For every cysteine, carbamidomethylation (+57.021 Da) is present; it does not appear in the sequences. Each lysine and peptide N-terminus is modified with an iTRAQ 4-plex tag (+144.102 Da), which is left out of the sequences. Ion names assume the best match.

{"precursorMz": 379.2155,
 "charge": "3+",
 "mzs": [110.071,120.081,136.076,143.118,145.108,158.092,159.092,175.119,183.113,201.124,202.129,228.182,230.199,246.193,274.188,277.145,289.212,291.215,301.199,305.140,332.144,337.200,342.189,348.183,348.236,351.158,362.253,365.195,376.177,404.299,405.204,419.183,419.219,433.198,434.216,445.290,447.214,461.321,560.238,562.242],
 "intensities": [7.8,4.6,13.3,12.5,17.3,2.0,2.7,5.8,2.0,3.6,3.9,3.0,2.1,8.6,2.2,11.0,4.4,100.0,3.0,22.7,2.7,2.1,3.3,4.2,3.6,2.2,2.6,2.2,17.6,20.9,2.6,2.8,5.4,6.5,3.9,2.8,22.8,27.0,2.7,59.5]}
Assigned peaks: {"291.215": "y1", "404.299": "y2", "461.321": "y3", "305.140": "b1", "376.177": "b2", "447.214": "b3", "562.242": "b4", "274.188": "y1-NH3", "277.145": "a1", "348.183": "a2", "419.219": "a3", "145.108": "whole tag"}
First choice: CAADLGLK - 0.99
PTMs: only the fixed ones; Formula: C43[13C]6H86N12[15N]2O14S; Calculated monoisotopic mass: 1134.6311 Da; Intensity explained: 72%; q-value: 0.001

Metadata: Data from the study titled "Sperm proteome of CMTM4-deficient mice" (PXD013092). organism=Mus musculus. Sample details: material: sperm; itraq mix: Cmtm4 knockout and wild type. Enzymatic digestion was performed using trypsin. The mass spectrometer was Q Exactive.